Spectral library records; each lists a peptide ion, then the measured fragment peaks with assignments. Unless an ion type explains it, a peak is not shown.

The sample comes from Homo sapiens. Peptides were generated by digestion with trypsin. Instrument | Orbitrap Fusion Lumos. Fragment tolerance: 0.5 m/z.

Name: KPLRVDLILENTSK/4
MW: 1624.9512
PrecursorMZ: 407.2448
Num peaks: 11
129.09 999 y1-H2O+
147.09 348 y1+
209.14 160 b2-NH3+
234.16 194 y2+
335.15 125 y3+
355.26 252 b6++
411.90 404 b7++
578.23 127 y5+
822.57 208 b7+
823.58 115 b7+ iso1
935.61 98 b8+
Match confidence: 0.99